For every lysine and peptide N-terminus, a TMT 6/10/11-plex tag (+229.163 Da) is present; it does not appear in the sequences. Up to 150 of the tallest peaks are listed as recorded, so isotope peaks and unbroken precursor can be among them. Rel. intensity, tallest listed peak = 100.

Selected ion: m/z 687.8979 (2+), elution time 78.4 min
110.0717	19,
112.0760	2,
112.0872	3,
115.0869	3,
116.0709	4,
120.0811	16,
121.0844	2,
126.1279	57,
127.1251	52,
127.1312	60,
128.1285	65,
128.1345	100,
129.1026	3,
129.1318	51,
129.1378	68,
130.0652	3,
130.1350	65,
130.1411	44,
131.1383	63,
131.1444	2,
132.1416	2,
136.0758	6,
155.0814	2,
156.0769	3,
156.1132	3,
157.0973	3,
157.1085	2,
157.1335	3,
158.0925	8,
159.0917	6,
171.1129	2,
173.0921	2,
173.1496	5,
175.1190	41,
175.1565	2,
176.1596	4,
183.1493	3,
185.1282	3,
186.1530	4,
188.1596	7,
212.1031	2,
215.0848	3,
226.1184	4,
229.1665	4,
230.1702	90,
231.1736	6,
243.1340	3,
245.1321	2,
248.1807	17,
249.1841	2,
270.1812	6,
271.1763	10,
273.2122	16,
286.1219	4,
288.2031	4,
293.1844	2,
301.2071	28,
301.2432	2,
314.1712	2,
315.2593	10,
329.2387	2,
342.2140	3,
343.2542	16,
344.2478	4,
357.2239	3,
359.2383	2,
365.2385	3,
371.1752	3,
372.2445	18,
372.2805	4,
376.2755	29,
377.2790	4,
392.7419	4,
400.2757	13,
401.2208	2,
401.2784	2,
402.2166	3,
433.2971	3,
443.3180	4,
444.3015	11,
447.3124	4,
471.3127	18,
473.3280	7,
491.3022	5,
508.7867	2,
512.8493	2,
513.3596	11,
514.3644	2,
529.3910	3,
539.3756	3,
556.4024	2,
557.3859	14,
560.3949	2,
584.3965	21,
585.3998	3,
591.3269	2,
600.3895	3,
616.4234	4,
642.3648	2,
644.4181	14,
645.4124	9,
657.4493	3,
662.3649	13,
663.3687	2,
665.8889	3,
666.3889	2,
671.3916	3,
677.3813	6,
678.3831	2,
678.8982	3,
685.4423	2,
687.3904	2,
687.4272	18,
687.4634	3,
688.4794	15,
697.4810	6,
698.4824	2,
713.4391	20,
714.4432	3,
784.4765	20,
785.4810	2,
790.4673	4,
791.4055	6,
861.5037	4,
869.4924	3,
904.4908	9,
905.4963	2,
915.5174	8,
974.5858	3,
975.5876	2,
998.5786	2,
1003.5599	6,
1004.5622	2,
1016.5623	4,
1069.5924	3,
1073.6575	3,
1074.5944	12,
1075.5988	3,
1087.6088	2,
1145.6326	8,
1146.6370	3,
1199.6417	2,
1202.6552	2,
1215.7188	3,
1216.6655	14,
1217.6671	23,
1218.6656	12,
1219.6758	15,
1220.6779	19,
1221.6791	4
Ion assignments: y1 = 175.1190; y2 = 288.2031; y3 = 359.2383; y5 = 591.3269; y6 = 662.3649; y7 = 791.4055; y8 = 904.4908; y9 = 1003.5599; y10 = 1074.5944; b1 = 301.2071; b2 = 372.2445; b3 = 471.3127; b4 = 584.3965; b5 = 713.4391; b6 = 784.4765; b7 = 915.5174; b8 = 1016.5623; b9 = 1087.6088; y1-H2O = 157.1085; y1-NH3 = 158.0925; y2-NH3 = 271.1763; y3-NH3 = 342.2140; b9-H2O = 1069.5924; a1 = 273.2122; a2 = 344.2478; a3 = 443.3180; a4 = 556.4024; a5 = 685.4423; p-H2O++ = 678.8982; internal LEA = 314.1712; Imm-R-NH3 = 112.0872; whole tag = 230.1702; reporter = 126.1279; reporter = 127.1251; reporter = 127.1312; reporter = 128.1285; reporter = 128.1345; reporter = 129.1318; reporter = 129.1378; reporter = 130.1350; reporter = 130.1411; reporter = 131.1383; reporter = 131.1444; reporter isotope = 132.1416; whole tag isotope = 231.1736; b4 isotope = 585.3998; y6 isotope = 663.3687; b5 isotope = 714.4432; b6 isotope = 785.4810; y8 isotope = 905.4963; y9 isotope = 1004.5622; y10 isotope = 1075.5988
What it could be:
1. AAVLEAMTALR - 99%
Modified residues: only the fixed ones | Chemical formula: C57[13C]4H108N15[15N]O17S | Calculated monoisotopic mass: 1373.7904 Da | Intensity explained: 65% | Backbone bonds with an ion: 10 of 10 | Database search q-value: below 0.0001 | Protein: Delta-aminolevulinic acid dehydratase (ALAD, A0A9L0RDT1) | Location: 346-356 | Precursor neutral mass: 1373.781 Da | Residues the ladder does not order: none

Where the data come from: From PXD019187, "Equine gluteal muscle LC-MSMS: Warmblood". The sample was taken from Equus caballus. Conditions of this sample: strain: Warmblood; material: gluteus medius muscle; mixed groups: myofibrillar myopathy and control horses in one TMT10 set; extract: RIPA buffer protein extract, tryptic peptides. Protein digestion was performed with trypsin. Measurements were performed with Q Exactive HF as the instrument.